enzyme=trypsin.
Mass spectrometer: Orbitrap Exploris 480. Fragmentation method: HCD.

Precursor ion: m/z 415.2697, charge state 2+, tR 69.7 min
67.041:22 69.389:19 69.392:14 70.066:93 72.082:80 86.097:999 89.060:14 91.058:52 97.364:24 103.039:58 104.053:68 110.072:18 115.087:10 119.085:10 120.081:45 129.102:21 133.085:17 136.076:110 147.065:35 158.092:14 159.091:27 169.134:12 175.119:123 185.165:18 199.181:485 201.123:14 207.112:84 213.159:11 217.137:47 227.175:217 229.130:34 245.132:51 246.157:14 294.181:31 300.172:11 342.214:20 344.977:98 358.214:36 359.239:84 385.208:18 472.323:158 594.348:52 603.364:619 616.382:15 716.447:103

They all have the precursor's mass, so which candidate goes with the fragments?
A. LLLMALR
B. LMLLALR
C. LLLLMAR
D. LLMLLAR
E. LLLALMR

D, namely LLMLLAR. Matched b and y ion counts: 5 for A, 6 for B, 5 for C, 8 for D and 4 for E.

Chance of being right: 99%
Labelled peaks: 86.097 immonium L/I, 104.053 immonium M, 158.092 y1-NH3, 175.119 y1, 199.181 a2, 217.137 internal LM-CO, 227.175 b2, 229.130 y2-NH3, 245.132 internal LM, 246.157 y2, 342.214 y3-NH3, 358.214 b3, 359.239 y3, 472.323 y4, 603.364 y5, 716.447 y6